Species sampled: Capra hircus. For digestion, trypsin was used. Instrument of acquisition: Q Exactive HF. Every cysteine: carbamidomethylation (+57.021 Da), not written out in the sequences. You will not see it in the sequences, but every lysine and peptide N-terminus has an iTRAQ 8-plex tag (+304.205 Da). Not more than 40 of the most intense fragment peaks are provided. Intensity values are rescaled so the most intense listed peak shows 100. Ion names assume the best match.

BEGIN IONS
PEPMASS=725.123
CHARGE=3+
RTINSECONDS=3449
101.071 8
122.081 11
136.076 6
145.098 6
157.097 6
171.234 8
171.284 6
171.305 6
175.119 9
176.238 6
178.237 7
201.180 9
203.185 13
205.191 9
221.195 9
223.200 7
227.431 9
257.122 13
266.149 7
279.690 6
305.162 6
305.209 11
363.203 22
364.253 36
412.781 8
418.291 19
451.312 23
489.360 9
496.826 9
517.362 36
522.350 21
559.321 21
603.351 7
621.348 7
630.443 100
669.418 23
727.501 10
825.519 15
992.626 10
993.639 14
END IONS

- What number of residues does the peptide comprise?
  It contains 16 residues.

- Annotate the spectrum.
  b_3: 630.443
b_2: 517.362
y_3: 669.418
y_1: 451.312
y_2: 522.350
b_1: 418.291
y_5: 825.519
tag ion: 305.209
b_7: 992.626
b_4: 727.501
a_2: 489.360
PPA internal: 266.149
GV internal: 157.097

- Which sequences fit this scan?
  LVLPPPALTAAGVFAK
Estimated confidence: firm

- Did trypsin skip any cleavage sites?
  No missed sites.

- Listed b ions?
  b1, b2, b3, b4 and b7.